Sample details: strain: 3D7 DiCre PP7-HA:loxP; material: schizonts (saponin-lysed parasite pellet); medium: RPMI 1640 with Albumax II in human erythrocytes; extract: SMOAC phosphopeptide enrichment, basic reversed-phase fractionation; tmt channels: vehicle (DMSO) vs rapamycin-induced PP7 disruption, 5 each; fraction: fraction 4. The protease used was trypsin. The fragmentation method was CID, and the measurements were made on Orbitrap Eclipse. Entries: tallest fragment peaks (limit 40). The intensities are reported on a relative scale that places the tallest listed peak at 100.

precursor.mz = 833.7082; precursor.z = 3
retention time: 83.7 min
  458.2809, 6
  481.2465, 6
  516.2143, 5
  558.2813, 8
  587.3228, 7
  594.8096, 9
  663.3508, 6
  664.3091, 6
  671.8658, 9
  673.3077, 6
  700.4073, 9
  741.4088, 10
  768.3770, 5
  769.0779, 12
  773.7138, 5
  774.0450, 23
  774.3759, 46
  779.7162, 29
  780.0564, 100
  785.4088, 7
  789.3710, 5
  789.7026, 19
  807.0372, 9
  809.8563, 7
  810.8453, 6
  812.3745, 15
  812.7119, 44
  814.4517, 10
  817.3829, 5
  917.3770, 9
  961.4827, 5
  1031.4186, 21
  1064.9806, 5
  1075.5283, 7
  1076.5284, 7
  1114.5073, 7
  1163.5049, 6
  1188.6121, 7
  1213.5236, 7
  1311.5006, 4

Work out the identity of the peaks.
558.2813 y4; 673.3077 y5 +D; 917.3770 y7 +DE; 1031.4186 y8 +N; 516.2143 y8++; 1311.5006 y10 +S[+79.9663]I; 458.2809 b2 +[+229.1629]-ID; 587.3228 b3 +E; 700.4073 b4 +L; 814.4517 b5 +N; 961.4827 b6 +M[+15.9949]; 1075.5283 b7 +N; 1188.6121 b8 +L; 1213.5236 y10-H3PO4; 812.3745 precursor-CH4SO+++; 1076.5284 b7 isotope

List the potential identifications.
[+229.1629]-IDELNM[+15.9949]NLS[+79.9663]INDEDM[+15.9949]HVR (99%)

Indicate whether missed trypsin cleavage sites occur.
No, none.

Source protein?
Uncharacterized protein (PF3D7_0714200, Q8IBV5), residues 824 to 841.

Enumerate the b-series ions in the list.
b2, b3, b4, b5, b6, b7 and b8.